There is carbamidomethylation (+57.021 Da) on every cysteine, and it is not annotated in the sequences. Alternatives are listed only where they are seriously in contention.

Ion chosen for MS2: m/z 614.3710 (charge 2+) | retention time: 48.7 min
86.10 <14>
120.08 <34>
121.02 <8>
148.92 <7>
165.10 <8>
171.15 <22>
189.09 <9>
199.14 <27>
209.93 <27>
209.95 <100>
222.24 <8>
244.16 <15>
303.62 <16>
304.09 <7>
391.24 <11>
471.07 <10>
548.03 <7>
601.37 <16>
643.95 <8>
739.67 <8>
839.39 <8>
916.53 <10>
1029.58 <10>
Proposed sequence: VVISDIPIFPK (0.90)
Modifications: none
Molecular formula: C60H98N12O15
Calculated monoisotopic mass: 1226.7275 Da
Protein: Uncharacterized protein (DDB_G0276179, Q552B4)
Protein positions: 136-146
Measured neutral mass: 1226.727 Da
Peak annotations:
ion	m/z
immonium F	120.08
b(2)	199.14
a(2)	171.15
y(5)	601.37
y(2)	244.16
immonium L/I	86.10
y(3)	391.24
y(9)	1029.58

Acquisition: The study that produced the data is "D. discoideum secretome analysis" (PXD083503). Sampled organism(s): Dictyostelium discoideum. Proteolysis: trypsin. Tandem mass spectra were obtained on Q Exactive.